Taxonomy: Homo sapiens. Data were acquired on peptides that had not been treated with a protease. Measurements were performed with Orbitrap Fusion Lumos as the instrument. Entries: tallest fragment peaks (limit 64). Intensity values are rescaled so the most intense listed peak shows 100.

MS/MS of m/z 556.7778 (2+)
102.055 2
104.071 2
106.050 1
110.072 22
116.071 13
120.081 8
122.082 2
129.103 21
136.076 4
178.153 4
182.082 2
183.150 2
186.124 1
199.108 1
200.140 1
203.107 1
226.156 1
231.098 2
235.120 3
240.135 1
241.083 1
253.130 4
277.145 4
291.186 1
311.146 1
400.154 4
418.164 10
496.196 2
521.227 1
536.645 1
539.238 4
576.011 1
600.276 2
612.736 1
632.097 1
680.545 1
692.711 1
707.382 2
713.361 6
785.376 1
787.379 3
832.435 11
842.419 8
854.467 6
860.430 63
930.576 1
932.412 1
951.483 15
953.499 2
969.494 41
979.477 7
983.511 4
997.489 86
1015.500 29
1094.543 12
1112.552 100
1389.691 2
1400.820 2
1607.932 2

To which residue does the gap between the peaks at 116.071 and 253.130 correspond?
The gap amounts to 137.059; the matching residue is histidine (H) at residue mass 137.059.

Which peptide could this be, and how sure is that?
{"EENARLFHP": 0.99}

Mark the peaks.
102.055 is a1, 110.072 is immonium H, 116.071 is y1, 120.081 is immonium F, 231.098 is a2, 235.120 is y2-H2O, 241.083 is b2-H2O, 253.130 is y2, 600.276 is b5, 713.361 is b6, 832.435 is a7, 842.419 is b7-H2O, 854.467 is y7, 860.430 is b7, 969.494 is a8, 979.477 is b8-H2O, 983.511 is y8, 997.489 is b8, 1112.552 is precursor

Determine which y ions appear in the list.
y1, y2, y7 and y8.

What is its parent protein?
Serine hydroxymethyltransferase, cytosolic (SHMT1, P34896), residues 187 to 195.

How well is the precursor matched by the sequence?
Computed m/z 556.7778, giving 0.0 ppm error.